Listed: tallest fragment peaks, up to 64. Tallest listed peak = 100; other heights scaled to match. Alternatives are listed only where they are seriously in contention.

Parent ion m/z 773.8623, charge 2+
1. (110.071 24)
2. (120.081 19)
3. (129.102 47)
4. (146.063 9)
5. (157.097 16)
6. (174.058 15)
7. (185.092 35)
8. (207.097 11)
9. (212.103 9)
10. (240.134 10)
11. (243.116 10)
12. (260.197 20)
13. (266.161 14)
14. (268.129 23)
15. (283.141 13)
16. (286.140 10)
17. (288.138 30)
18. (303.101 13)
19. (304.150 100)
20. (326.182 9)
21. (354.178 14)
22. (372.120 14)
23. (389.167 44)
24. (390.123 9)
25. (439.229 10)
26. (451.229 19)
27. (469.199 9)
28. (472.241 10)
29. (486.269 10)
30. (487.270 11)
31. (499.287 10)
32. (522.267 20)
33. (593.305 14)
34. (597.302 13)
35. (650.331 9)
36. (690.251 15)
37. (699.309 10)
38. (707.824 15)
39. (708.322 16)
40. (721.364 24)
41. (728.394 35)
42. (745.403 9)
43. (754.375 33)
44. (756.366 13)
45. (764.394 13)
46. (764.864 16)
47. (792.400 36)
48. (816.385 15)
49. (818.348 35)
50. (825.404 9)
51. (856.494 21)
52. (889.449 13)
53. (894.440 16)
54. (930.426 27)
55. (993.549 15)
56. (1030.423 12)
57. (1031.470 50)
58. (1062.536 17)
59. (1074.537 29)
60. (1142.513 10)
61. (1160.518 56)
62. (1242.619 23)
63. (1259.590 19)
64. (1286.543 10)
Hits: {"VGMVETNSQDRPVD": 0.99}
PTMs: none
Molecular formula: C62H103N19O25S
Calculated mass: 1545.7093 Da
Precursor mass error: +0.5 ppm
Taxon: Homo sapiens
Order not shown by the fragments: V1-G2, S8-D10, R11-D14
Marked peaks: 1160.518 y10 | 1031.470 y9 | 129.102 a2 | 288.138 b3 | 930.426 y8 | 1259.590 y11 | 764.864 prec-H2O 2+ | 157.097 b2 | 816.385 y7 | 1142.513 y10-H2O | 486.269 y4

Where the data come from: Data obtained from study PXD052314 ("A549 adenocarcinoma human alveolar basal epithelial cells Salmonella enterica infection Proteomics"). Species listed for the study: Escherichia coli and Homo sapiens. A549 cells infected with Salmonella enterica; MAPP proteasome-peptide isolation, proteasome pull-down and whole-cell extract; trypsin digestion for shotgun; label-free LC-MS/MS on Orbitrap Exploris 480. The workflow contained no protease digestion step. The fragmentation method was HCD, and the measurements were made on Orbitrap Exploris 480.